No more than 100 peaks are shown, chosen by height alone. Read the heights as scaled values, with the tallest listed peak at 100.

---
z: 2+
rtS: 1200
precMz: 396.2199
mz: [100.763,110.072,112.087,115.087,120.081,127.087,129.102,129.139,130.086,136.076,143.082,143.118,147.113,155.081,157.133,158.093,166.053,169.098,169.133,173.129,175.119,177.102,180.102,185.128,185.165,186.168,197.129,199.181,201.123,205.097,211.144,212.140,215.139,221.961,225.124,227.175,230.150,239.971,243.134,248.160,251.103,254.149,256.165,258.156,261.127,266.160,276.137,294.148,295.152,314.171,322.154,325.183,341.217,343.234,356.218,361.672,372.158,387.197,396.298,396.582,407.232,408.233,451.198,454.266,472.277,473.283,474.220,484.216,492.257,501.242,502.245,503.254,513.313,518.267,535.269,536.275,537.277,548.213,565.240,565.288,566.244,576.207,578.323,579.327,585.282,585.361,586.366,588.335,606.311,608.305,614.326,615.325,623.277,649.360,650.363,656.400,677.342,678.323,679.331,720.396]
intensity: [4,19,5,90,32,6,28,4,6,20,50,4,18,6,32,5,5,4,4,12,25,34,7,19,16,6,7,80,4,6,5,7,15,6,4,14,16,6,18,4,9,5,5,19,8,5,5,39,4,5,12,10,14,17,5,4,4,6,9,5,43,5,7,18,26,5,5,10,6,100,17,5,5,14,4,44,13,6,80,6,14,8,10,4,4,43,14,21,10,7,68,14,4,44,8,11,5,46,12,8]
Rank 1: AALEIM[+15.9949]K [0.95]
Formula: C34H62N8O11S; Theoretical neutral mass: 790.4259 Da; Precursor error: -0.8 ppm; Explained intensity: 36%; Residues the ladder does not order: none
Peak labels:
| m/z | ion |
|---|---|
| 115.087 | a2 |
| 129.102 | y1-H2O |
| 130.086 | y1-NH3 |
| 143.082 | b2 |
| 147.113 | y1 |
| 230.150 | y2-CH4SO |
| 256.165 | b3 |
| 276.137 | y2-H2O |
| 294.148 | y2 |
| 295.152 | y2+i |
| 314.171 | internal-ALE |
| 325.183 | y5^2 |
| 343.234 | y3-CH4SO |
| 356.218 | internal-LEI |
| 407.232 | y3 |
| 408.233 | y3+i |
| 472.277 | y4-CH4SO |
| 473.283 | y4-CH4SO+i |
| 503.254 | internal-LEIM[+15.9949] |
| 518.267 | y4-H2O |
| 536.275 | y4 |
| 537.277 | y4+i |
| 585.361 | y5-CH4SO |
| 586.366 | y5-CH4SO+i |
| 649.360 | y5 |
| 650.363 | y5+i |
| 656.400 | y6-CH4SO |
| 720.396 | y6 |

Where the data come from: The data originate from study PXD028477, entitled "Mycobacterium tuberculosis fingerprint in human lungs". The study's record names Homo sapiens and Mycobacterium tuberculosis H37Rv. Sample conditions: material: exhaled breath condensate; extract: total protein, trypsin digest. Cleavage enzyme: trypsin. Spectrometer: Q Exactive HF-X.